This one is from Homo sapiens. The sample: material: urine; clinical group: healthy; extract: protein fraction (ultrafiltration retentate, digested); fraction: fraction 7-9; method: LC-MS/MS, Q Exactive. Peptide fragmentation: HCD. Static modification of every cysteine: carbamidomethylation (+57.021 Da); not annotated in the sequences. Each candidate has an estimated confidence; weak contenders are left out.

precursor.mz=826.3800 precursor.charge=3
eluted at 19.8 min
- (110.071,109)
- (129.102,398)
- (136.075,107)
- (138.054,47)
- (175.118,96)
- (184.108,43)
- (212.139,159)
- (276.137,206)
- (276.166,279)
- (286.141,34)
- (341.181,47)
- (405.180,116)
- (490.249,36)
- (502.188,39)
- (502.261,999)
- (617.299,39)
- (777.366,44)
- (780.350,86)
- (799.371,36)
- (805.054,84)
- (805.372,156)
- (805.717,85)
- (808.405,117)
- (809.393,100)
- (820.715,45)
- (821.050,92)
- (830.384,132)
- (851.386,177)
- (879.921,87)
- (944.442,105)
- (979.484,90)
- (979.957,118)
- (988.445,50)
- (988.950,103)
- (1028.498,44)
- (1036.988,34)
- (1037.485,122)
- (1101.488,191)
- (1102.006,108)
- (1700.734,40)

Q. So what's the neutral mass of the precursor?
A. The m/z less the proton mass (1.00728), all multiplied by 3, is 2476.118 Da.

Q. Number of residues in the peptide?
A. Peptide length = 22 residues.

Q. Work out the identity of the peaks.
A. imm(Y) 136.08 | y(1)+ 175.12 | b(2)-CH4SO+ 212.14 | b(2)+ 276.14 | y(2)+ 276.17 | internal EVG 286.14 | b(3)-CH4SO+ 341.18 | b(3)+ 405.18 | y(8)++ 490.25 | b(4)-NH3+ 502.19 | y(4)+ 502.26 | y(5)+ 617.30 | y(21)+++ 777.37 | y(6)+ 780.35 | b(15)-NH3++ 805.37 | p-NH3+++ 820.72 | p-NH3+++ iso1 821.05 | y(15)++ 830.38 | y(7)+ 851.39 | y(16)++ 879.92 | y(17)++ 944.44 | y(8)+ 979.48 | y(18)++ 979.96 | b(18)++ 988.45 | b(18)++ iso1 988.95 | y(19)++ 1036.99 | b(20)++ 1101.49

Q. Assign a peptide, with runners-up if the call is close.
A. M[Oxidation]KENAEVGTTSNGYKAYDPETR [high, 99%]